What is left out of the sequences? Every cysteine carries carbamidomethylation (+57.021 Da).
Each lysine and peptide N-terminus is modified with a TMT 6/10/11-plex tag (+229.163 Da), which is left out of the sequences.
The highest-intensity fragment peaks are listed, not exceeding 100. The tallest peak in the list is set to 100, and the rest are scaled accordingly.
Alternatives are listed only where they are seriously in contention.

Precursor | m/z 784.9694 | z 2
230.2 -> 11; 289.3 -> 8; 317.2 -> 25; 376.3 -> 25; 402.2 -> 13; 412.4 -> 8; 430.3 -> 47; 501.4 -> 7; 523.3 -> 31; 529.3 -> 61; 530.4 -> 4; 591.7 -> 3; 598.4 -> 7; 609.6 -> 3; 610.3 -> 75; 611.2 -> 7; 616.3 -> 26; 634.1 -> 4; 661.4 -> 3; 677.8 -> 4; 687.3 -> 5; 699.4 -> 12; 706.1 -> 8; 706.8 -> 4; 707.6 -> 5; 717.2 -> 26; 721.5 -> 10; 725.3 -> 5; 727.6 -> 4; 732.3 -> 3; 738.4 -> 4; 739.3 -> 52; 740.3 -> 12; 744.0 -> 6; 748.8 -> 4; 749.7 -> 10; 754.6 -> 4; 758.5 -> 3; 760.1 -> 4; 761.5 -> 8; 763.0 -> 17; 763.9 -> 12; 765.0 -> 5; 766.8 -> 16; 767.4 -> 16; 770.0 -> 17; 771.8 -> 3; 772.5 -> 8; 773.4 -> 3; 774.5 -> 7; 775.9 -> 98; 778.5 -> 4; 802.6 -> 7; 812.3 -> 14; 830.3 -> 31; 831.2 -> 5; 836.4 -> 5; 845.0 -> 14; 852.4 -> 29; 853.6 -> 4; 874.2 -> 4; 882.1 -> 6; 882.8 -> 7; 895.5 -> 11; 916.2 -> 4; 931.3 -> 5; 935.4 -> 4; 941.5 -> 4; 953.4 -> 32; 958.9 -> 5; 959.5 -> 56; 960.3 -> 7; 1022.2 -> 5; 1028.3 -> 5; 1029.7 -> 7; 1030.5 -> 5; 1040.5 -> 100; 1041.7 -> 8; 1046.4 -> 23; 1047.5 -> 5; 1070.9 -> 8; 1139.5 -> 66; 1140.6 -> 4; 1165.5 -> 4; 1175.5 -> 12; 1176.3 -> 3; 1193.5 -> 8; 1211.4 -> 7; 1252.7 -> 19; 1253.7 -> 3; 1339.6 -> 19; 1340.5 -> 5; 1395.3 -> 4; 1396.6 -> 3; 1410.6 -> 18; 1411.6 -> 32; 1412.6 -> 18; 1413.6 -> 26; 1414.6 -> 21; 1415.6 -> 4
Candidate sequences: {"SIVSTLESFK": 0.99}
Elemental formula: C66[13C]8H123N13[15N]2O21 | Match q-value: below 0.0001 | Residues the ladder does not order: none
Fragment assignments: 317.2 [b(1)], 376.3 [y(1)], 402.2 [a(2)], 430.3 [b(2)], 501.4 [a(3)], 523.3 [y(2)], 529.3 [b(3)], 530.4 [b(3) iso1], 598.4 [b(4)-H2O], 610.3 [y(3)], 611.2 [y(3) iso1], 616.3 [b(4)], 699.4 [b(5)-H2O], 717.2 [b(5)], 739.3 [y(4)], 740.3 [y(4) iso1], 775.9 [p-H2O^2], 812.3 [b(6)-H2O], 830.3 [b(6)], 831.2 [b(6) iso1], 852.4 [y(5)], 935.4 [y(6)-H2O], 941.5 [b(7)-H2O], 953.4 [y(6)], 959.5 [b(7)], 960.3 [b(7) iso1], 1040.5 [y(7)], 1041.7 [y(7) iso1], 1046.4 [b(8)], 1047.5 [b(8) iso1], 1139.5 [y(8)], 1140.6 [y(8) iso1], 1193.5 [b(9)], 1252.7 [y(9)], 1253.7 [y(9) iso1]

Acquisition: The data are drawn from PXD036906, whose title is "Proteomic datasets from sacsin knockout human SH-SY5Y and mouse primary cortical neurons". Sample source (organism): Mus musculus. Enzymatic digestion was performed using trypsin. The spectra were recorded with CID fragmentation. MS2 resolution: low (0.5 m/z tolerance).